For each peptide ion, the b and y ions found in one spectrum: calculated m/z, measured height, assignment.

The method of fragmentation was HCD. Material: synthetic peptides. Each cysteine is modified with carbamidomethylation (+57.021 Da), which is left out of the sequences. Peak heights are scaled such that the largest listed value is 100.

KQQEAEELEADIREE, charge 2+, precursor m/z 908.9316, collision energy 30
257.16 13 b2
277.10 1 y2
385.22 9 b3
433.20 12 y3
514.26 9 b4
546.29 100 y4
585.30 8 b5
661.32 10 y5
714.34 7 b6
732.35 19 y6
770.88 6 b13^2
780.85 2 y13^2
835.41 5 b14^2
843.38 9 b7
844.88 5 y14^2
861.39 21 y7
956.47 8 b8
974.48 22 y8
1085.51 8 b9
1103.52 18 y9
1156.55 3 b10
1232.56 15 y10
1271.57 17 b11
1303.60 19 y11
1384.66 1 b12
1432.64 11 y12
1560.70 6 y13

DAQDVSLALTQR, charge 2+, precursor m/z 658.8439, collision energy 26
175.12 3 y1
187.07 10 b2
303.18 6 y2
315.13 14 b3
351.22 1 y6^2
394.73 1 y7^2
404.23 24 y3
430.16 42 b4
444.27 1 y8^2
517.31 25 y4
529.23 23 b5
565.81 12 y10^2
588.35 41 y5
601.33 1 y11^2
616.26 6 b6
701.43 23 y6
729.34 2 b7
788.46 100 y7
800.38 6 b8
887.53 19 y8
913.46 2 b9
1002.56 29 y9
1014.51 1 b10
1130.62 2 y10

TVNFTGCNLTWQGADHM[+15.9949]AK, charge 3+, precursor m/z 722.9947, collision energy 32
147.11 30 y1
201.12 100 b2
218.15 9 y2
315.17 44 b3
365.19 14 y3
462.23 11 b4
502.24 42 y4
530.24 8 y9^2
580.76 6 y10^2
617.27 20 y5
688.31 11 y6
694.32 18 y12^2
745.33 75 y7
774.34 15 y13^2
802.85 30 y14^2
853.37 39 y15^2
873.39 28 y8
926.91 18 y16^2
975.42 10 b17^2
983.93 20 y17^2
1059.47 60 y9
1160.52 46 y10
1273.60 8 y11
1387.64 5 y12
1604.69 5 y14